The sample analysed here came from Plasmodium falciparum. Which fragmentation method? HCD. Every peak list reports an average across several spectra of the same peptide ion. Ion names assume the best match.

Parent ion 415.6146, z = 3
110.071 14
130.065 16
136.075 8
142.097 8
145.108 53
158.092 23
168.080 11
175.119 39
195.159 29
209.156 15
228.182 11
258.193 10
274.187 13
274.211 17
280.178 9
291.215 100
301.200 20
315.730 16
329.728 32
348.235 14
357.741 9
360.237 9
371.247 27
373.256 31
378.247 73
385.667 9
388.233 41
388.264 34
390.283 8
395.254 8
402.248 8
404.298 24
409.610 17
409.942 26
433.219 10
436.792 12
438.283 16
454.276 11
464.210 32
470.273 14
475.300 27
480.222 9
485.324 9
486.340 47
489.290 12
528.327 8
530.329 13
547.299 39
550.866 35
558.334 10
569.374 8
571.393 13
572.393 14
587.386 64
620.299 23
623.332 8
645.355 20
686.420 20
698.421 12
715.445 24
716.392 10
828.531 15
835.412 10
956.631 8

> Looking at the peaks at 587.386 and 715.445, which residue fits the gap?
gap=128.059; residue=glutamine (Q); residue mass=128.059

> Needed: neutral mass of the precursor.
1243.822 Da [(m/z − 1.00728) × 3].

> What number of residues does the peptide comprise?
8 amino acid residues.

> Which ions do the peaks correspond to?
{"175.119": "y1", "274.187": "y2", "373.256": "y3", "486.340": "y4", "587.386": "y5", "715.445": "y6", "828.531": "y7", "209.156": "b1 2+", "329.728": "b3 2+", "436.792": "b5 2+", "158.092": "y1-NH3", "569.374": "y5-H2O", "698.421": "y6-NH3", "371.247": "b4-H2O 2+", "409.610": "p-H2O 3+", "409.942": "p-NH3 3+", "145.108": "intact tag"}

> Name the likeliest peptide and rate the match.
(itraq4)-K(itraq4)LQTLVVR, 0.99

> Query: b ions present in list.
b1, b3 and b5.

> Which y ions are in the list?
y1, y2, y3, y4, y5, y6 and y7.

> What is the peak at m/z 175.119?
The m/z 175.119 peak is y1, meaning the last residue (R), charge 1+.